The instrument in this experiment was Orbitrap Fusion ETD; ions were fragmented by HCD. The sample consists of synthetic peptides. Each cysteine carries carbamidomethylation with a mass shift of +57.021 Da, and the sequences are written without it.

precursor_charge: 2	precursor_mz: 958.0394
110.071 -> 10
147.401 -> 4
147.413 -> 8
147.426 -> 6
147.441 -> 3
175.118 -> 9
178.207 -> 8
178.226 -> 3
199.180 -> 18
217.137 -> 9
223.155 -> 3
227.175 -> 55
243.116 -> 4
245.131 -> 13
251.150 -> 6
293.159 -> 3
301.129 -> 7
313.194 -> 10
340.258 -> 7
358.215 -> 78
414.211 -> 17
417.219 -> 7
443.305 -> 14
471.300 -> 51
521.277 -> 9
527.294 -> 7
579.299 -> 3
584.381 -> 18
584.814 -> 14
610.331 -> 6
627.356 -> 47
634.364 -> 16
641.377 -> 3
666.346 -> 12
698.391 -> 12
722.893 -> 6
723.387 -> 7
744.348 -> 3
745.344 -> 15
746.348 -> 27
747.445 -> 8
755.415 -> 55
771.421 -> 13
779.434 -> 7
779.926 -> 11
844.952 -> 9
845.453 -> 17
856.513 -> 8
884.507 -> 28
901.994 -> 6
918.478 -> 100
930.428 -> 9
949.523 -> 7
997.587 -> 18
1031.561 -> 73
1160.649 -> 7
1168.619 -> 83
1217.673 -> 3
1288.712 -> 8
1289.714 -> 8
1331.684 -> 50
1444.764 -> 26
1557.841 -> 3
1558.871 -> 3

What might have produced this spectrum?
IIMILYHLYGAPIQNR [99%]

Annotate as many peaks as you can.
110.071 → immonium H
175.118 → y1+
199.180 → a2+
217.137 → internal IM-CO
223.155 → internal HL-CO
227.175 → b2+
245.131 → internal IM
251.150 → internal HL
301.129 → internal YH
358.215 → b3+
414.211 → internal LYH
417.219 → y3+
443.305 → a4+
471.300 → b4+
521.277 → internal MILY
527.294 → internal ILYH
584.381 → b5+
584.814 → y10++
610.331 → y5-NH3+
627.356 → y5+
666.346 → y11++
698.391 → y6+
722.893 → y12++
723.387 → y12++ isotope
747.445 → b6+
755.415 → y7+
779.434 → y13++
779.926 → y13++ isotope
844.952 → y14++
845.453 → y14++ isotope
856.513 → a7+
884.507 → b7+
918.478 → y8+
949.523 → p-NH3++
997.587 → b8+
1031.561 → y9+
1160.649 → b9+
1168.619 → y10+
1217.673 → b10+
1288.712 → b11+
1289.714 → b11+ isotope
1331.684 → y11+
1444.764 → y12+
1557.841 → y13+

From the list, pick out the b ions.
b2, b3, b4, b5, b6, b7, b8, b9, b10 and b11.